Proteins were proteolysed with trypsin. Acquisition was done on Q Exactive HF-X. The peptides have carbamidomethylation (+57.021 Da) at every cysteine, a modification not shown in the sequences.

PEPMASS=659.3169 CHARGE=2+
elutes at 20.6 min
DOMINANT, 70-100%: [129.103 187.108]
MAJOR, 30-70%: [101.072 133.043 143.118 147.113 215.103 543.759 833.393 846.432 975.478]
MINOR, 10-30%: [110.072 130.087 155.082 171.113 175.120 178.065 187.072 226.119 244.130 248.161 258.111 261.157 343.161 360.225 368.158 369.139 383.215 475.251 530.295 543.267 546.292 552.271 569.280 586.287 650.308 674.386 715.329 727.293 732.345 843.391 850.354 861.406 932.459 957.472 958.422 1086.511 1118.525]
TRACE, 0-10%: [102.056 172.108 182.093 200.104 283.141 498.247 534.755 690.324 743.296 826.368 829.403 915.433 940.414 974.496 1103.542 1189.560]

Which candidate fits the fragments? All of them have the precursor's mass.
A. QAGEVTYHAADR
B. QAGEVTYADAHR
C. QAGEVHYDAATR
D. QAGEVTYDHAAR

Choice B (QAGEVTYADAHR).

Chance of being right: 90%
Ions assigned:
a1 101.072
imm E 102.056
imm H 110.072
a2 172.108
y1 175.120
b2-18 182.093
b2 200.104
int. AGE 258.111
b4-18 368.158
b4-17 369.139
y3 383.215
y4 498.247
y5 569.280
b6 586.287
parent-18^2+ 650.308
y6 732.345
y7 833.393
y8-17 915.433
y8 932.459
y10 1118.525
y11 1189.560